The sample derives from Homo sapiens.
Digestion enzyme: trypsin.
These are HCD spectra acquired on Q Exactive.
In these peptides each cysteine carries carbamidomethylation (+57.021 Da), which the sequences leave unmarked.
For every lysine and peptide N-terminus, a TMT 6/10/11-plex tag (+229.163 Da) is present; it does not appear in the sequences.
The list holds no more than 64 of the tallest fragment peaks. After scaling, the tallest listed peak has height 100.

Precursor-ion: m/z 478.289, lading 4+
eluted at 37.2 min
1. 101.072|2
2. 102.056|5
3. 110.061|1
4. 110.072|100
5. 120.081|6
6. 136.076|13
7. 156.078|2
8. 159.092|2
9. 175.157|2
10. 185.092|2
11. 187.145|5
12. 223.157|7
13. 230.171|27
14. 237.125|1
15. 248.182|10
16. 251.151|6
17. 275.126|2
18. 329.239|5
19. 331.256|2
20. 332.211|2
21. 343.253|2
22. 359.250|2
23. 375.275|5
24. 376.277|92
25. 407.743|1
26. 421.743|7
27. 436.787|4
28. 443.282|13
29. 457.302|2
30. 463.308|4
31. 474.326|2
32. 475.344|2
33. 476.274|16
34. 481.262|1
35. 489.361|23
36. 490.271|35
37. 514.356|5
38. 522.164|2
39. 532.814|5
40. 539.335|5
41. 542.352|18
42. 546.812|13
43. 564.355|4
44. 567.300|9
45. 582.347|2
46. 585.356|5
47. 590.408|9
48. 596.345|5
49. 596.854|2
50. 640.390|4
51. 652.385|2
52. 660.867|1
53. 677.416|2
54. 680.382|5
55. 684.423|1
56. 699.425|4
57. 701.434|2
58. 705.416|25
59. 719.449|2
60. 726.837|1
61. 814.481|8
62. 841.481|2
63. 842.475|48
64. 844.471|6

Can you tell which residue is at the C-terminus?
Lysine, K.

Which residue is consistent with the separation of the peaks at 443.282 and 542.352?
Measured gap 99.070 versus residue mass 99.068: a match to valine (V).

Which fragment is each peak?
m/z 376.277: y1 +K
m/z 489.361: y2 +L
m/z 590.408: y3 +T
m/z 719.449: y4 +E
m/z 329.239: b1 +V
m/z 443.282: b2 +N
m/z 542.352: b3 +V
m/z 705.416: b4 +Y
m/z 842.475: b5 +H
m/z 421.743: b5++
m/z 490.271: b6++ +H
m/z 546.812: b7++ +L
m/z 596.345: b8++ +V
m/z 660.867: b9++ +E
m/z 359.250: y1-NH3
m/z 701.434: y4-H2O
m/z 457.302: y6-H2O++
m/z 481.262: b6-H2O++
m/z 514.356: a3
m/z 677.416: a4
m/z 814.481: a5
m/z 223.157: int. HL-CO
m/z 251.151: int. HL
m/z 275.126: int. HH
m/z 102.056: imm(E)
m/z 110.072: imm(H)
m/z 136.076: imm(Y)
m/z 230.171: whole tag

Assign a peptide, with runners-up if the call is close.
VNVYHHLVETLK
Match probability: 0.99

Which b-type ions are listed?
b1, b2, b3, b4, b5, b6, b7, b8 and b9.